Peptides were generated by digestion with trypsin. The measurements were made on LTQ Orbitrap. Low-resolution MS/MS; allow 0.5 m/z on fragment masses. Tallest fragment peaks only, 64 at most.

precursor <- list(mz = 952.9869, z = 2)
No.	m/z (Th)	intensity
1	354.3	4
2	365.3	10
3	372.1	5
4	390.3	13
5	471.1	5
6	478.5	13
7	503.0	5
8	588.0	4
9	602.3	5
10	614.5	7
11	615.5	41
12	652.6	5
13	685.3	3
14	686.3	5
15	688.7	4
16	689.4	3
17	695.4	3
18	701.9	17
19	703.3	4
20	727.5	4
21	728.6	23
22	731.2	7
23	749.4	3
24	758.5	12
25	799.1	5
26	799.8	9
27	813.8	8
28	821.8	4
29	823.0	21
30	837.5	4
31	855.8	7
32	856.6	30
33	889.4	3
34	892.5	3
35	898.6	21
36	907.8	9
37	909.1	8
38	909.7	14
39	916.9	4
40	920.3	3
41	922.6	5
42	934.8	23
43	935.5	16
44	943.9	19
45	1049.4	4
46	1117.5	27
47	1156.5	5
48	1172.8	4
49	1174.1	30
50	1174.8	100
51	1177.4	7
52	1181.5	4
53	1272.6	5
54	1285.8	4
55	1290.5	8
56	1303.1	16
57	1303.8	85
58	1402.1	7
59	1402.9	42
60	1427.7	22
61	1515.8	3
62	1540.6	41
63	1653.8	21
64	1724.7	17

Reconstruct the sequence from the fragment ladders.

The precursor at m/z 952.9869 with charge 2+ has a neutral mass of 1903.959 Da.

Reading the y ions from the C-terminus, with water plus a proton (19.018) as the start:
y ion 365.3: +346.3 = a gap (could be C(+57.02) + W, in either order)
y ion 478.5: +113.2 = L/I
y ion 615.5: +137.0 = H
y ion 728.6: +113.1 = L/I
y ion 799.8: +71.2 = A
y ion 856.6: +56.8 = G
y ion 1117.5: +260.9 = a gap (could be C(+57.02) + T, or F + N, or M(+15.99) + N, in either order)
y ion 1174.8: +57.3 = G
y ion 1303.8: +129.0 = E
y ion 1402.9: +99.1 = V
y ion 1515.8: +112.9 = L/I
Delta (MH+ - last y): 389.2 = residues left unassigned

Take a proton (1.007) as the start and read the b series from the N-terminus:
b ion 390.3: +389.3 = residues left unassigned
b ion 602.3: +212.0 = a gap (could be D + P, or L/I + V, in either order)
b ion 731.2: +128.9 = E
b ion 1049.4: +318.2 = residues left unassigned
b ion 1290.5: +241.1 = a gap (could be K/Q + L/I, in either order)
b ion 1427.7: +137.2 = H
b ion 1540.6: +112.9 = L/I
b ion 1653.8: +113.2 = L/I
b ion 1724.7: +70.9 = A
The last b ion falls 162.3 short of MH+ minus water, which corresponds to residues left unassigned

What the steps support is <389.3>LVEG<260.9>GALHLLA<162.3>; they leave the rest open. Read L as L or I.

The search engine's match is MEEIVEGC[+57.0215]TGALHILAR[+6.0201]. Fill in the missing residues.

389.3: MEE, 389.126 by calculation
260.9: C[+57.0215]T, 261.078 by calculation
162.3: R[+6.0201], 162.121 by calculation
Peptide mass: 1903.959 Da (calculated).

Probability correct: 0.99
Ion assignments: y3 at 365.3 | b3-18 at 372.1 | b3 at 390.3 | y4 at 478.5 | y11^2 at 588.0 | b5 at 602.3 | y5 at 615.5 | y12^2 at 652.6 | y13^2 at 701.9 | a6 at 703.3 | y6 at 728.6 | b6 at 731.2 | y14^2 at 758.5 | y7 at 799.8 | y15^2 at 823.0 | y8 at 856.6 | precursor-18^2 at 943.9 | b9 at 1049.4 | y10 at 1117.5 | y11 at 1174.8 | b12-18 at 1272.6 | y12-18 at 1285.8 | b12 at 1290.5 | y12 at 1303.8 | y13 at 1402.9 | b13 at 1427.7 | y14 at 1515.8 | b14 at 1540.6 | b15 at 1653.8 | b16 at 1724.7